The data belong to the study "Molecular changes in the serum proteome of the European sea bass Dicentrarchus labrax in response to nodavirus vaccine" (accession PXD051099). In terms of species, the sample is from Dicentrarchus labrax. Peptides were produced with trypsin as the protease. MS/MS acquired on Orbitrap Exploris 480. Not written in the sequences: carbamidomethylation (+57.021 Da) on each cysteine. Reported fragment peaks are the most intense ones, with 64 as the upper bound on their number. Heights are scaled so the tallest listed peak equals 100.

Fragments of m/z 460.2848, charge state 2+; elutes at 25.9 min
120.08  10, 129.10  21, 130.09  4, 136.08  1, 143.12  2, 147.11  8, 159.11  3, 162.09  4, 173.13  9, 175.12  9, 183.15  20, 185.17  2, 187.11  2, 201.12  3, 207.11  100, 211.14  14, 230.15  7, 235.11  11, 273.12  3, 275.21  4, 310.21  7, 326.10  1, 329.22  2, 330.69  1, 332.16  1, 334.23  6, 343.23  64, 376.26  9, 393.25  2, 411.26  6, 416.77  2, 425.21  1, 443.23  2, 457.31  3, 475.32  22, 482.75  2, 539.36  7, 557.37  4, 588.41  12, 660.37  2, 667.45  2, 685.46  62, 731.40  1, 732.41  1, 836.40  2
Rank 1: SFPIVTKK - 99%
Backbone bonds with an ion: 7 of 7
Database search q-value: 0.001
Neutral mass: 918.555 Da
Residues the ladder does not order: none
Marked peaks:
120.08: Imm-F
129.10: y_1-H2O+
130.09: y_1-NH3+
147.11: y_1+
173.13: int VT-CO
183.15: int PI-CO
201.12: int VT
207.11: a_2+
211.14: int PI
230.15: int TK
235.11: b_2+
275.21: y_2+
310.21: int PIV
329.22: int VTK
332.16: b_3+
334.23: y_6-H2O++
343.23: y_6++
376.26: y_3+
411.26: int PIVT
416.77: y_7++
457.31: y_4-H2O+
475.32: y_4+
539.36: int PIVTK
588.41: y_5+
667.45: y_6-H2O+
685.46: y_6+